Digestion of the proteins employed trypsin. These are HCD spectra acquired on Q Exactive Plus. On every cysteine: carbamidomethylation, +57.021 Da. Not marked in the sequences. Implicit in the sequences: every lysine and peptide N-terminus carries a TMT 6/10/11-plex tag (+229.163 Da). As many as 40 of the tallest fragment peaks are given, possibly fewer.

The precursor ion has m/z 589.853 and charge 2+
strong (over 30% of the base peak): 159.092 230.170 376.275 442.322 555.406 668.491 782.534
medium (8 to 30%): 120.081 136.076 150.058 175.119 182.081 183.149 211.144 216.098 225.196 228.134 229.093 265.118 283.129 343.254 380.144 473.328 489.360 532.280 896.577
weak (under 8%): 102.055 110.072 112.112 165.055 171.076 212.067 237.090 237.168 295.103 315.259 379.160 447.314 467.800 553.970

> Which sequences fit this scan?
- IVILNNTY: 99%

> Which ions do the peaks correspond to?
{"immonium Y": 136.08, "y_1": 182.08, "int. NT": 216.10, "int. LN": 228.13, "int. NN": 229.09, "cleaved tag": 230.17, "y_2-H2O": 265.12, "y_2": 283.13, "a_1": 315.26, "b_1": 343.25, "y_3-H2O": 379.16, "y_3-NH3": 380.14, "b_2": 442.32, "b_3": 555.41, "b_4": 668.49, "b_5": 782.53, "b_6": 896.58}

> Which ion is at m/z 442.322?
For m/z 442.322, the assignment is b_2: the first 2 residues (IV), charge 1+.

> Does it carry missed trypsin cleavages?
None.

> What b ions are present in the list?
b1, b2, b3, b4, b5 and b6.